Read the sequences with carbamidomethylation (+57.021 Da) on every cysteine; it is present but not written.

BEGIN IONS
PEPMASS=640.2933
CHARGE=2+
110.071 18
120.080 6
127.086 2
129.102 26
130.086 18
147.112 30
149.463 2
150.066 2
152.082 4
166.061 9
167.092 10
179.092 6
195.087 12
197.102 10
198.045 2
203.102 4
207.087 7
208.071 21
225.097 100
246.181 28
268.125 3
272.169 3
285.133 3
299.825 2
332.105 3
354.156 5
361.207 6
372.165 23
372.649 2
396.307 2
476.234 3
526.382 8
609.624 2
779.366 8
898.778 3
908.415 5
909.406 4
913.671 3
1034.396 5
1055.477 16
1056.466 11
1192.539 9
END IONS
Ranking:
1. SHFETTTDDVK	0.99
Molecular formula: C54H82N14O22
Calculated monoisotopic mass: 1278.5728 Da
Explained intensity: 75%
Bonds covered: 8 of 10
Protein: Rab GDP dissociation inhibitor (DASC09_040620, A0AAV5QQ44)
Residues: 408-418
Precursor neutral mass: 1278.572 Da
Cleavage: one end was not made by the enzyme
Residues whose order the peaks leave open: none
Marked peaks: H immonium at 110.071, F immonium at 120.080, y1-H2O at 129.102, y1-NH3 at 130.086, y1 at 147.112, a2 at 197.102, internal-TT at 203.102, b2-H2O at 207.087, b2 at 225.097, y2 at 246.181, internal-HF at 285.133, internal-TDD at 332.105, b3-H2O at 354.156, y3 at 361.207, b3 at 372.165, y4 at 476.234, y7 at 779.366, y8 at 908.415, b9 at 1034.396, y9 at 1055.477, y10 at 1192.539

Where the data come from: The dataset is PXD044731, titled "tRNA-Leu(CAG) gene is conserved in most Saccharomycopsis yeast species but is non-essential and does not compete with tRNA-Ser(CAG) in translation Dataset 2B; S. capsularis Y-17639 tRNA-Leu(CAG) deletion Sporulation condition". Sample origin: Saccharomycopsis capsularis. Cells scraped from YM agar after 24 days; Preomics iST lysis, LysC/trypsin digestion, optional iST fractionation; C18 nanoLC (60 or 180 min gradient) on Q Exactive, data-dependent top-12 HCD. The peptides result from digestion with trypsin. Run on Q Exactive. Where isotope peaks gave a fragment's charge, it was converted to its singly charged m/z.